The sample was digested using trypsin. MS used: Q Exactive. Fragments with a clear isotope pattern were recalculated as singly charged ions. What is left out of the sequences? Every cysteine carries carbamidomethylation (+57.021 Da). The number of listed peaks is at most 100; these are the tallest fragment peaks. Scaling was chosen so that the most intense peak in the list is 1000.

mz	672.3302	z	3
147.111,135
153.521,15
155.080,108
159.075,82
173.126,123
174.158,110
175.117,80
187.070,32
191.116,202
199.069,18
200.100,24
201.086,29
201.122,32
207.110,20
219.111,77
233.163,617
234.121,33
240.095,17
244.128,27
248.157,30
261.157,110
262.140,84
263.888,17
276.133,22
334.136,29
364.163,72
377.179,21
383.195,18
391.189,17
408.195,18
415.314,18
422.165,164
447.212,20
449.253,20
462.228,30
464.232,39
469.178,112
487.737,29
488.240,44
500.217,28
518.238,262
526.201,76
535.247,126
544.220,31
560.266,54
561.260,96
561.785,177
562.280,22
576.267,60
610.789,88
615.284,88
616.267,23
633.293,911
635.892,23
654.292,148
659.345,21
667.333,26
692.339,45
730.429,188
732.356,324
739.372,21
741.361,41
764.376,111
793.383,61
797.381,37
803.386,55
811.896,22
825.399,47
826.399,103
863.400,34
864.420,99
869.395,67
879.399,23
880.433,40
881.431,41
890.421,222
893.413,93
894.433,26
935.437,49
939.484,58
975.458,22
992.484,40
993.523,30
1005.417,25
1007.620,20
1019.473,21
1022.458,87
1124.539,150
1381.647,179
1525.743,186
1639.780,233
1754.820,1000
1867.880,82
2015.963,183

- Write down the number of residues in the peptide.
  16 residues in total.

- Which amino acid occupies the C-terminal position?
  Lysine, written K.

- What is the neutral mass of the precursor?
  Neutral mass = 3 × (m/z − 1.00728) = 2013.969 Da.

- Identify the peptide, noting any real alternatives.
  FIDNPRHIEMQVLCDK
Estimated confidence: 99%
Competing matches: nothing close

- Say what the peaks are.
  147.111: y1+
233.163: a2+
244.128: y2-H2O+
261.157: b2+
262.140: y2+
422.165: y3+
447.212: y7++
535.247: y4+
561.785: b9++
732.356: b12-NH3++
764.376: int(PRHIEM)
811.896: y13-NH3++
863.400: b7-NH3+
869.395: y14-NH3++
880.433: b7+
881.431: b7+ M+1
893.413: y7+
993.523: b8+
1005.417: y8-NH3+
1022.458: y8+
1381.647: b11+
1525.743: y12+
1639.780: y13+
1754.820: y14+
1867.880: y15+

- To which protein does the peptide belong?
  Propionyl-CoA carboxylase alpha chain, mitochondrial (pcca-1, Q19842), residues 249 to 264.

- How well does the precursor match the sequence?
  The theoretical m/z is 672.3328, which gives an error of -3.8 ppm.